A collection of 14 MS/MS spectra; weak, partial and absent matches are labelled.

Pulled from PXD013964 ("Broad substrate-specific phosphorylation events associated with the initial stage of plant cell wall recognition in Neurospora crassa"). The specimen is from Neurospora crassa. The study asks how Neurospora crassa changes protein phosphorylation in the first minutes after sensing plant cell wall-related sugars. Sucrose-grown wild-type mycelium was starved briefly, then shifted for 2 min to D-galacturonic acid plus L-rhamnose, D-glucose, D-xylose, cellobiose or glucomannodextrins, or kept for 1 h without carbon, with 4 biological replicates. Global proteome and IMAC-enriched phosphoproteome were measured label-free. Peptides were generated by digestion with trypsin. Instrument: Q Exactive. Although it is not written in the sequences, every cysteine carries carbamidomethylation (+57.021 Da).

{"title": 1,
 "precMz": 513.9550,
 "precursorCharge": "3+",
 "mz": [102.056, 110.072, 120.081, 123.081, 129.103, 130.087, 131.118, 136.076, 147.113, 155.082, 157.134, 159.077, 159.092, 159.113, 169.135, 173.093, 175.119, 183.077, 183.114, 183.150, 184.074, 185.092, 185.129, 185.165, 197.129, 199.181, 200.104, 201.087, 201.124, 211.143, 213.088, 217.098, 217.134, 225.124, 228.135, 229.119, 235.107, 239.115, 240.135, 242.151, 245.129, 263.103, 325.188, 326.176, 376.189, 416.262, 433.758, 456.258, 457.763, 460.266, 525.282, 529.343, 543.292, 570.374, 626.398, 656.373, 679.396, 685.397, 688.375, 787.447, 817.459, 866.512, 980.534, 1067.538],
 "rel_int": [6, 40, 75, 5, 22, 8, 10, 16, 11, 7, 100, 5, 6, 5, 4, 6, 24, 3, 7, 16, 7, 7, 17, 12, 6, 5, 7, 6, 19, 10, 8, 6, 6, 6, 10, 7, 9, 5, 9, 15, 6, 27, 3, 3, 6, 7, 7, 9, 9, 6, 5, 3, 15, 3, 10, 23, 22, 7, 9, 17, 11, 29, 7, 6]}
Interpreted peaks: 110.072 immonium H; 120.081 immonium F; 129.103 y1-H2O; 130.087 y1-NH3; 147.113 y1; 155.082 internal TA-H2O; 157.134 a2; 173.093 internal TA; 183.150 internal PI-CO; 185.129 b2; 201.124 y2-NH3; 211.143 internal PI; 228.135 internal IN; 229.119 internal DI; 235.107 internal FD-CO; 239.115 internal HT; 263.103 internal FD; 325.188 internal INP; 376.189 internal IFD; 433.758 y8++; 456.258 y4; 525.282 y5-H2O; 543.292 y5; 656.373 y6; 688.375 b13-H2O++; 866.512 y8
Peptide call: AIFDINPILSHTAK (confidence 99%)

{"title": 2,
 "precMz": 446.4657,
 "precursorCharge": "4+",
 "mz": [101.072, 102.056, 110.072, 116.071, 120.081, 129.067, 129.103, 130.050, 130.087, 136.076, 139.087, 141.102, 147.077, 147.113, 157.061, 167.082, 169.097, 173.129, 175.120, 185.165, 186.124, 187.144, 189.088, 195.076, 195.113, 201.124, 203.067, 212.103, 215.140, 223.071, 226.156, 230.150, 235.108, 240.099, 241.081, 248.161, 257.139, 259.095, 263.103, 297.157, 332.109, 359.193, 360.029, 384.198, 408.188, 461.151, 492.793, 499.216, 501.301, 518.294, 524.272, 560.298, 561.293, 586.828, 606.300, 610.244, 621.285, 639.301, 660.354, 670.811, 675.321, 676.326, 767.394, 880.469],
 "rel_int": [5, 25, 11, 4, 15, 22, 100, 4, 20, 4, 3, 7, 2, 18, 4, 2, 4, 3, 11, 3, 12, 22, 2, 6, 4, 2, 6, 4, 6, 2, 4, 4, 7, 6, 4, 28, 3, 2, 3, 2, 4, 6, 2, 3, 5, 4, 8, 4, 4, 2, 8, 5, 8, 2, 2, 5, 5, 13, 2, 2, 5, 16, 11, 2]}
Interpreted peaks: 101.072 immonium Q; 102.056 a1; 116.071 y2-NH3++; 120.081 immonium F; 129.103 y1-H2O; 130.087 y1-NH3; 147.113 y1; 230.150 y2-H2O; 240.099 b2-H2O; 241.081 b2-NH3; 248.161 y2; 332.109 internal SDE; 359.193 y3-H2O; 384.198 y6++; 461.151 internal SDEE; 524.272 y4; 621.285 y5-H2O; 639.301 y5; 670.811 y11++; 767.394 y6; 880.469 y7
Peptide call: EQGKSDEEIKDFETK (confidence 99%)

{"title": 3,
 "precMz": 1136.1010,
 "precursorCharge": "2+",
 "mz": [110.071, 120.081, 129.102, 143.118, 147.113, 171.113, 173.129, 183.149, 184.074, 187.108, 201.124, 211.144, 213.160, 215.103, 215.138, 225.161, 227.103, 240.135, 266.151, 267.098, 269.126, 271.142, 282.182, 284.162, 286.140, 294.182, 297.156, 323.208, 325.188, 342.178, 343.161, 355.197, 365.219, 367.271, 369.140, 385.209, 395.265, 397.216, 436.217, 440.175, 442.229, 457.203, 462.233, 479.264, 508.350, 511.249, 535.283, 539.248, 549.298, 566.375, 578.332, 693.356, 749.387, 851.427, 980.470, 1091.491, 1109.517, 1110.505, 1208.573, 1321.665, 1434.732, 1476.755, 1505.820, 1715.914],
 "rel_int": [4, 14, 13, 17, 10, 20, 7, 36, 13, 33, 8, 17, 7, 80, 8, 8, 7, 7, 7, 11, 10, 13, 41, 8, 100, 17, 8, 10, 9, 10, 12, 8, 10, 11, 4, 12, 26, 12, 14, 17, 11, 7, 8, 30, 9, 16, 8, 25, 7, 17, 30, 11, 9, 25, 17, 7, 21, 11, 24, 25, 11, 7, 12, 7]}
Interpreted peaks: 120.081 immonium F; 129.102 y1-H2O; 143.118 internal VA-CO; 147.113 y1; 171.113 internal VA; 183.149 internal PI-CO; 187.108 a2; 211.144 internal PI; 213.160 internal LV; 215.103 b2; 269.126 internal GNP; 271.142 internal VGN; 282.182 internal PIA; 286.140 b3; 294.182 y2; 325.188 internal NPI; 342.178 internal AVGN; 365.219 y3; 385.209 b4; 395.265 internal PIAI; 442.229 b5; 462.233 y4-NH3; 479.264 y4; 508.350 internal PIAIL; 539.248 b6-NH3; 578.332 y5; 693.356 y6; 749.387 b8-NH3; 851.427 y8; 980.470 y9; 1109.517 y10; 1208.573 y11; 1321.665 y12; 1715.914 y16
Peptide call: DVAVGNPIAILVEEGTDVNAFK (confidence 99%)

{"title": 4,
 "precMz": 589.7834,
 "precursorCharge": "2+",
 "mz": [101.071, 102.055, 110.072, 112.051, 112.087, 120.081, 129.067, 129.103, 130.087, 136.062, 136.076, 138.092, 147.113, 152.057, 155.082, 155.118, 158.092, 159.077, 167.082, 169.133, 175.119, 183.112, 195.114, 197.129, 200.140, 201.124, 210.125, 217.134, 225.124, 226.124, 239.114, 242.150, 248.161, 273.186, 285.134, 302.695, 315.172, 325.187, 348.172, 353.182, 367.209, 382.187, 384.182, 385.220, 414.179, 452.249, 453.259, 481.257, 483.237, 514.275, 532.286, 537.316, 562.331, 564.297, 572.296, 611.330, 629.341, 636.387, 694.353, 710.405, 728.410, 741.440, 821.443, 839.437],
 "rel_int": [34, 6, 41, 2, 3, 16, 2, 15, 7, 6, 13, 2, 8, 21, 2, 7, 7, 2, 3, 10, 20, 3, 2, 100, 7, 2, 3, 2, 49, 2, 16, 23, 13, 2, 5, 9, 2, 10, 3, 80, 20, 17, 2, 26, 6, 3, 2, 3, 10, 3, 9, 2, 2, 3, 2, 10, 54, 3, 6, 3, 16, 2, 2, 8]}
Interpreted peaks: 101.071 immonium Q; 110.072 immonium H; 120.081 immonium F; 129.103 y1-H2O; 130.087 y1-NH3; 147.113 y1; 169.133 internal VP-CO; 197.129 internal VP; 225.124 b2-H3PO4; 239.114 internal HT; 242.150 internal LQ; 248.161 y2; 285.134 internal FH; 315.172 y5++; 325.187 internal QVP; 353.182 b3-H3PO4; 367.209 y3-H2O; 382.187 internal PFH; 385.220 y3; 452.249 b4-H3PO4; 481.257 internal VPFH; 483.237 internal PFHT; 514.275 y4-H2O; 532.286 y4; 611.330 y5-H2O; 629.341 y5; 710.405 y6-H2O; 728.410 y6; 839.437 y7-NH3
Peptide call: (+42.01)-S(+79.97)LQVPFHTK (confidence 99%)

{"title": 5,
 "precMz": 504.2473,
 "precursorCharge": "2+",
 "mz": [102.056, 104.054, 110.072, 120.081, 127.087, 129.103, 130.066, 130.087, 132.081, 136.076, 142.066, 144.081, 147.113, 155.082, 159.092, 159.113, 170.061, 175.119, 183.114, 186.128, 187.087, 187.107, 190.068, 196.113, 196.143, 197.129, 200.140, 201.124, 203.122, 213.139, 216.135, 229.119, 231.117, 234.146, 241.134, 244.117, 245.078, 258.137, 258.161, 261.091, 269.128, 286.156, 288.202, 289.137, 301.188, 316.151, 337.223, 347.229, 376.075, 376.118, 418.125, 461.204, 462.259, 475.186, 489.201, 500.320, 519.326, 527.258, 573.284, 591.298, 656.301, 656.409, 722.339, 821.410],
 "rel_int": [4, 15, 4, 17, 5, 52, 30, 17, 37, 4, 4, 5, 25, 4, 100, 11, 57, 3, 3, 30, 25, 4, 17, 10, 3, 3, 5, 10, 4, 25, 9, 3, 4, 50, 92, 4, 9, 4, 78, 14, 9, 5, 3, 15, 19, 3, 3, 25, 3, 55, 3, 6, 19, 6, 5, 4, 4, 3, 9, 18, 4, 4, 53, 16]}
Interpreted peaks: 102.056 immonium E; 104.054 immonium M; 129.103 y1-H2O; 130.087 y1-NH3; 147.113 y1; 159.092 immonium W; 183.114 internal LS-H2O; 201.124 internal LS; 203.122 internal VM-CO; 216.135 y2-H2O; 229.119 internal DL; 231.117 internal VM; 234.146 y2; 245.078 internal ED; 258.161 a2; 261.091 internal ME; 286.156 b2; 316.151 internal DLS; 347.229 y3; 376.118 internal MED; 462.259 y4; 475.186 internal VMED; 489.201 internal MEDL; 573.284 y5-H2O; 591.298 y5; 722.339 y6; 821.410 y7
Peptide call: WVMEDLSK (confidence 99%)

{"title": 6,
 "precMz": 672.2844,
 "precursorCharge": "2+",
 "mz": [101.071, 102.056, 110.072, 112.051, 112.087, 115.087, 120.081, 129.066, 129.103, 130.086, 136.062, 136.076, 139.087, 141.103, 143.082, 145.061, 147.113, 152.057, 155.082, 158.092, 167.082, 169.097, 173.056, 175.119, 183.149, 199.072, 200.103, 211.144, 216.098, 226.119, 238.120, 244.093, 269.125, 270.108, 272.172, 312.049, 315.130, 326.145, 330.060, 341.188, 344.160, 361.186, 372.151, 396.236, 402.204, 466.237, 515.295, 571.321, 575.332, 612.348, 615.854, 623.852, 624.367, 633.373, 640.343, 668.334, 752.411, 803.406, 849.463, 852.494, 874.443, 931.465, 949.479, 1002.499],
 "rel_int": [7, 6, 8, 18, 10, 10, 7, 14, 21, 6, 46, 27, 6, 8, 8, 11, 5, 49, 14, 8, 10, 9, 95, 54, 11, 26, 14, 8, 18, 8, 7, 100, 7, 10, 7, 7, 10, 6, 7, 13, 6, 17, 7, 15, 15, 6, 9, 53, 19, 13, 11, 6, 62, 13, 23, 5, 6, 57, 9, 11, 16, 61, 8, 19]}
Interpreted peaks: 101.071 internal GA-CO; 102.056 immonium E; 112.087 immonium R-NH3; 115.087 internal AA-CO; 129.066 internal GA; 136.076 immonium Y; 143.082 internal AA; 145.061 a2; 158.092 y1-NH3; 173.056 b2; 175.119 y1; 183.149 internal PL-CO; 200.103 internal GAA; 211.144 internal PL; 216.098 a3; 244.093 b3; 315.130 b4; 344.160 y3-NH3; 361.186 y3; 372.151 b5; 402.204 y7-H3PO4++; 466.237 y9-H3PO4++; 571.321 y5; 640.343 y6-H3PO4; 803.406 y7-H3PO4; 874.443 y8-H3PO4; 931.465 y9-H3PO4; 1002.499 y10-H3PO4
Peptide call: DGAAGAYS(+79.97)PLGER (confidence 99%)

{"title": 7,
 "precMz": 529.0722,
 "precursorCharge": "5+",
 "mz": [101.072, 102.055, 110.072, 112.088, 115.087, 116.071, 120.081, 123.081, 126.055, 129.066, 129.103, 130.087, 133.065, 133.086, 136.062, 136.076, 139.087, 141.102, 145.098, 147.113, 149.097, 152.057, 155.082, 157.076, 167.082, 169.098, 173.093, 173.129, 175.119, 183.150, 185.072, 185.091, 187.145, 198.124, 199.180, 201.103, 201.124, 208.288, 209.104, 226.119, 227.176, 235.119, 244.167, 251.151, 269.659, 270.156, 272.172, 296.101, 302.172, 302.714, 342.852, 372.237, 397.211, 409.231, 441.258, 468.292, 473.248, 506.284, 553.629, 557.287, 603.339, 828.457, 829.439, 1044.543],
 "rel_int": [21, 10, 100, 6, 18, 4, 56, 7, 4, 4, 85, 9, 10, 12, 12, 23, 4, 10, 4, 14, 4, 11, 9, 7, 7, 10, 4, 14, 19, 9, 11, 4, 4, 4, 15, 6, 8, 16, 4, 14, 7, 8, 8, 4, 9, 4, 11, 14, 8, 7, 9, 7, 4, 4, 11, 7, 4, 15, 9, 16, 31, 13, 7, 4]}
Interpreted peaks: 101.072 immonium Q; 110.072 immonium H; 112.088 immonium R-NH3; 175.119 y1; 269.659 b5-H3PO4++; 272.172 y2; 302.172 y5++; 372.237 b3; 409.231 y3; 441.258 b4-H3PO4; 506.284 y4; 557.287 internal PQPPH; 603.339 y5
Peptide call: SRKS(+79.97)PPSATSIAAIHTQPQPPHPR (confidence 70%); or SRKSPPSATSIAAIHT(+79.97)QPQPPHPR (confidence 5%); or S(+79.97)RKSPPSATSIAAIHTQPQPPHPR (confidence 5%)

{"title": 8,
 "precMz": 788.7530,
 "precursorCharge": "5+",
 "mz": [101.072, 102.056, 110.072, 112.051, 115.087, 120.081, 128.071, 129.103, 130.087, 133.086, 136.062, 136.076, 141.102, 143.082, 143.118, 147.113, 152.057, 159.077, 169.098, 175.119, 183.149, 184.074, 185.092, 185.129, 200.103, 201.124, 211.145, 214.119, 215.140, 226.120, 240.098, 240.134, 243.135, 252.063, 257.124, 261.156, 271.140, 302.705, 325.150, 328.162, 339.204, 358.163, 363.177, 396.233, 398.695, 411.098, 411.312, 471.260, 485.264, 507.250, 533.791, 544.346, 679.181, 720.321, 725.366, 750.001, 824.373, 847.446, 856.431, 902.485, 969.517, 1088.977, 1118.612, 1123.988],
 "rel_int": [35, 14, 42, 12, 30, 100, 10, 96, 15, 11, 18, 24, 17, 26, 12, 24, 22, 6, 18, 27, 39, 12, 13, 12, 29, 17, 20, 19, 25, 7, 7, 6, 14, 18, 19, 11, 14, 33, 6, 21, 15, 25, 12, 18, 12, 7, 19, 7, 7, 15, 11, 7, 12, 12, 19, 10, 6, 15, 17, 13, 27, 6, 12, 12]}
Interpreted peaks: 101.072 immonium Q; 102.056 immonium E; 110.072 immonium H; 129.103 y1-H2O; 130.087 y1-NH3; 147.113 y1; 215.140 a2; 243.135 b2; 358.163 b3; 720.321 y13++; 1123.988 y21-H3PO4++
Peptide call: IEDLNASAQAAAAQQLAS(+79.97)QSAEHDHAGHTHEHEEAGK (confidence 20%); or IEDLNASAQAAAAQQLASQS(+79.97)AEHDHAGHTHEHEEAGK (confidence 15%); or IEDLNAS(+79.97)AQAAAAQQLASQSAEHDHAGHTHEHEEAGK (confidence 15%); or IEDLNASAQAAAAQQLASQSAEHDHAGHT(+79.97)HEHEEAGK (confidence 5%)

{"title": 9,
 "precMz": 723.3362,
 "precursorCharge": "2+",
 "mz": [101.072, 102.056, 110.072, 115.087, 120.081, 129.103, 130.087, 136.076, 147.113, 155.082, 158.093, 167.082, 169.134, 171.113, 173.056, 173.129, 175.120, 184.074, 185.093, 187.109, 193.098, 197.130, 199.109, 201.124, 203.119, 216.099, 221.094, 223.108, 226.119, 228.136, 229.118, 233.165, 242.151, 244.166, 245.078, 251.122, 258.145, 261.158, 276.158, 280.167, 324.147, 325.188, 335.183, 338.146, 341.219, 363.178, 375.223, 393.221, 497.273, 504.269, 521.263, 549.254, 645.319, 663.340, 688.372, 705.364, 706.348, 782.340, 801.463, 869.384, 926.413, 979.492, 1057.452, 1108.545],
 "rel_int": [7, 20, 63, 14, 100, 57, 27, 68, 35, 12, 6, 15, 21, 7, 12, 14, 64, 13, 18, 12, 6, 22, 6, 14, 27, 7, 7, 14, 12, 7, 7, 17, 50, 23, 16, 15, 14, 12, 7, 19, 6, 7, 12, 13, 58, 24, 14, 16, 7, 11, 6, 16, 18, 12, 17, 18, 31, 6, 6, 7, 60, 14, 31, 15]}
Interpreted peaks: 101.072 a2; 102.056 immonium E; 120.081 immonium F; 129.103 y1-H2O; 130.087 y1-NH3; 136.076 immonium Y; 147.113 y1; 242.151 b3; 258.145 y2-H2O; 276.158 y2; 375.223 y3; 504.269 y4; 869.384 y7; 926.413 y8; 1057.452 y9
Peptide call: AGIFMGSYDEVEK (confidence 99%)

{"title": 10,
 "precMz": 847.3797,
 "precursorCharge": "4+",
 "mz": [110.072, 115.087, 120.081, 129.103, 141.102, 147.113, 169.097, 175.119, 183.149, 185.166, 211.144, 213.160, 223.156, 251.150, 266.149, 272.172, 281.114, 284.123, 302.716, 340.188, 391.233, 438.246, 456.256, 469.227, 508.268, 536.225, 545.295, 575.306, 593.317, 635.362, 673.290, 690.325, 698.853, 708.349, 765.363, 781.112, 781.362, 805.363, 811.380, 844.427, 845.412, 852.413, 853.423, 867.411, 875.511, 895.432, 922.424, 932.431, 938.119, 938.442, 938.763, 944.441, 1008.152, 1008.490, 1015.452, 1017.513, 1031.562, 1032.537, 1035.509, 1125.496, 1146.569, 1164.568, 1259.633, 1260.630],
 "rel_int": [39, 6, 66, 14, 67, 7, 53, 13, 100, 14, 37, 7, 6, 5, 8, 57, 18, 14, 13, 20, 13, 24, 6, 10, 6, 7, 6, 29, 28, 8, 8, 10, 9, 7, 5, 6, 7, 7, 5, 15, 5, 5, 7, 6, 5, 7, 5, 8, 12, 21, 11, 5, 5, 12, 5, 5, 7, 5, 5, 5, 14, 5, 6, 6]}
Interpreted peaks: 110.072 immonium H; 141.102 a2; 169.097 b2; 175.119 y1; 183.149 internal PI-CO; 185.166 internal LV-CO; 211.144 internal PI; 213.160 internal LV; 223.156 internal HI-CO; 251.150 internal HI; 266.149 b3; 272.172 y2; 340.188 internal PIE; 438.246 y4-H3PO4; 469.227 internal PIEE; 508.268 b5; 536.225 y4; 575.306 y5-H3PO4; 673.290 y5; 690.325 y6-H3PO4; 698.853 y12-H3PO4++; 781.362 b8; 805.363 y7-H3PO4; 844.427 y15-H3PO4++; 895.432 b9; 1015.452 b19++; 1017.513 y9-H3PO4; 1146.569 y10-H3PO4; 1259.633 y11-H3PO4; 1260.630 y11-H3PO4 M+1
Peptide call: PAPIEEGSNTPGRQS(+79.97)PGHHIELVDDHPS(+79.97)PR (confidence 45%); or PAPIEEGSNT(+79.97)PGRQSPGHHIELVDDHPS(+79.97)PR (confidence 40%); or PAPIEEGS(+79.97)NTPGRQSPGHHIELVDDHPS(+79.97)PR (confidence 10%)

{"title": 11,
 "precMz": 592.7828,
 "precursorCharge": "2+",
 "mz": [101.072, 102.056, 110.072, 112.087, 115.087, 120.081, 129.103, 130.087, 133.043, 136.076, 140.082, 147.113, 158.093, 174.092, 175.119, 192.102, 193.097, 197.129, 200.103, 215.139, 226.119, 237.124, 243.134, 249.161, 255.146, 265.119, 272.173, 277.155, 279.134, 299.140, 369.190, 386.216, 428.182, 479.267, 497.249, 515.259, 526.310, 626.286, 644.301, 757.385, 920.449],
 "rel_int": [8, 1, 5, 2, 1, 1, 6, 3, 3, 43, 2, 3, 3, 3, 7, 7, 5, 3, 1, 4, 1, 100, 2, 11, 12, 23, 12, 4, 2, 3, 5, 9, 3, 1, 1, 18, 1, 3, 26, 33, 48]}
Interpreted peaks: 102.056 immonium E; 112.087 immonium R-NH3; 136.076 immonium Y; 158.093 y1-NH3; 175.119 y1; 215.139 internal LE-CO; 237.124 a2; 243.134 internal LE; 249.161 internal YL-CO; 255.146 y2-NH3; 265.119 b2; 272.173 y2; 277.155 internal YL; 369.190 y3-NH3; 386.216 y3; 428.182 b3; 497.249 y4-H2O; 515.259 y4; 626.286 y5-H2O; 644.301 y5; 757.385 y6; 920.449 y7
Peptide call: TYYLEENPR (confidence 99%)

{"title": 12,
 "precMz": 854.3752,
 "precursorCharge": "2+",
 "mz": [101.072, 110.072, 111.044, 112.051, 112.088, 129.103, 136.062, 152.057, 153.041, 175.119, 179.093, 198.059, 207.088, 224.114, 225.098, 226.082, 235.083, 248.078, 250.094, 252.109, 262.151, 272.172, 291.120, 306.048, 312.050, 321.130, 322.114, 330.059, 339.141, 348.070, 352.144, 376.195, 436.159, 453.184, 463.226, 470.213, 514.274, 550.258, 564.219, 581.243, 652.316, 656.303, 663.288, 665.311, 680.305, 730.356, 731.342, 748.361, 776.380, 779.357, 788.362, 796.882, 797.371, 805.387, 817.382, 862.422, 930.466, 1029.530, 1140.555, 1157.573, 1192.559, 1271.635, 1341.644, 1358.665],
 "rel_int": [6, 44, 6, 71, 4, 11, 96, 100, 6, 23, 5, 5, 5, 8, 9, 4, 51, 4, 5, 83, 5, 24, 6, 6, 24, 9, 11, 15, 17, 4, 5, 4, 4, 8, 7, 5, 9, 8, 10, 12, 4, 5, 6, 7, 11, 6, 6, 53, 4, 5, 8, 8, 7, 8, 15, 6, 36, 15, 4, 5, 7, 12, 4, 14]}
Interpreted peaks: 101.072 immonium Q; 110.072 immonium H; 112.088 immonium R-NH3; 175.119 y1; 207.088 internal HS-H2O; 224.114 a2; 225.098 internal HS; 235.083 b2-NH3; 252.109 b2; 262.151 y2; 321.130 b3-H2O; 322.114 b3-NH3; 339.141 b3; 376.195 y3; 436.159 b4-NH3; 453.184 b4; 463.226 y4; 550.258 y5; 564.219 b5-NH3; 581.243 b5; 652.316 a6; 663.288 b6-NH3; 680.305 b6; 748.361 y7; 805.387 precursor-H3PO4++; 817.382 y8-H3PO4; 862.422 b8-H3PO4; 930.466 y9-H3PO4; 1029.530 y10-H3PO4; 1271.635 y12-H3PO4; 1358.665 y13-H3PO4
Peptide call: NHSNQVLS(+79.97)PTSSNSR (confidence 99%)

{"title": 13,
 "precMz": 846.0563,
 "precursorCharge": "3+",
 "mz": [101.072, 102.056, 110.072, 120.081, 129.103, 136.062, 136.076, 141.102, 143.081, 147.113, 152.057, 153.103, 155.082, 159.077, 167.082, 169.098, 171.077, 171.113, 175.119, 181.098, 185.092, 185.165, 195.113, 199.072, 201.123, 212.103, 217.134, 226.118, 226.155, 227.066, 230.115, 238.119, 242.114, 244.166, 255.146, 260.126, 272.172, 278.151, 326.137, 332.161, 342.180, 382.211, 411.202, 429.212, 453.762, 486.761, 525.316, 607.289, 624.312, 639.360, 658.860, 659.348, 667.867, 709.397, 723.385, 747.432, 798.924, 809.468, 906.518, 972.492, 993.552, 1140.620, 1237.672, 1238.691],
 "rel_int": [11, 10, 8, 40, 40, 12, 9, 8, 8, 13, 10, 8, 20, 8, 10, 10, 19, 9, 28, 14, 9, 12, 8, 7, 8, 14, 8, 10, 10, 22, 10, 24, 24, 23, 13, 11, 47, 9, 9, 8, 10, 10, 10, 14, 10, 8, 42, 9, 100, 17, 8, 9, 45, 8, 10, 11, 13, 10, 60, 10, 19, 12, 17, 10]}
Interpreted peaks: 120.081 immonium F; 143.081 internal AA; 155.082 internal PG; 159.077 internal SA; 167.082 internal SP-H2O; 171.077 b2-H2O; 171.113 internal GL; 175.119 y1; 185.092 internal SP; 195.113 internal PP; 212.103 internal NP; 230.115 internal SAA; 242.114 b3-H2O; 255.146 y2-NH3; 260.126 b3; 272.172 y2; 332.161 internal PFS; 342.180 internal PPF; 382.211 internal PGLN; 429.212 internal PPFS; 453.762 y9++; 525.316 y5; 639.360 y6; 658.860 y13-H2O++; 659.348 y13-NH3++; 667.867 y13++; 809.468 y8; 906.518 y9; 993.552 y10; 1140.620 y11; 1237.672 y12
Peptide call: TSAATM(+15.99)SSNPGT(+79.97)PPFSPGLNPGVPR (confidence 35%); or TSAATM(+15.99)SS(+79.97)NPGTPPFSPGLNPGVPR (confidence 20%); or TSAATM(+15.99)S(+79.97)SNPGTPPFSPGLNPGVPR (confidence 20%); or TSAAT(+79.97)M(+15.99)SSNPGTPPFSPGLNPGVPR (confidence 15%)

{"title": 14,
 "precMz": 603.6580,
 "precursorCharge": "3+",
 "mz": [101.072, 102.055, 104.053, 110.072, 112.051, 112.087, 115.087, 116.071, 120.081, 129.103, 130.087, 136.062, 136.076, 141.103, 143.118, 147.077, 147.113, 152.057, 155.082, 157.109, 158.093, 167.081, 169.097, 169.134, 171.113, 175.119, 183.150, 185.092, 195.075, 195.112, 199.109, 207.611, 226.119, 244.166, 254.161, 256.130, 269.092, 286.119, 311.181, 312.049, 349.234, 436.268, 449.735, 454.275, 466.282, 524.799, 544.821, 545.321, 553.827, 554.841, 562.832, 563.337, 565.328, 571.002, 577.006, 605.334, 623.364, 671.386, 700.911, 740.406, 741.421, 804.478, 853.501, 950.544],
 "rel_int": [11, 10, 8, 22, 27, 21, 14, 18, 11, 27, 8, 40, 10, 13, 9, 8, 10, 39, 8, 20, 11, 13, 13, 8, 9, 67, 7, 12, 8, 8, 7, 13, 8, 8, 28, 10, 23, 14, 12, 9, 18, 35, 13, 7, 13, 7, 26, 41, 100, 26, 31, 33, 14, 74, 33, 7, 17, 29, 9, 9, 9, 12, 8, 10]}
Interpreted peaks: 101.072 immonium Q; 112.087 immonium R-NH3; 157.109 y1-H2O; 158.093 y1-NH3; 175.119 y1; 254.161 y2-H2O; 311.181 b3-H3PO4; 466.282 y4; 544.821 y9++; 571.002 precursor-H3PO4+++; 623.364 b6-H3PO4; 700.911 y12++; 804.478 y7
Peptide call: RAT(+79.97)IQAQRPLQPPPR (confidence 90%)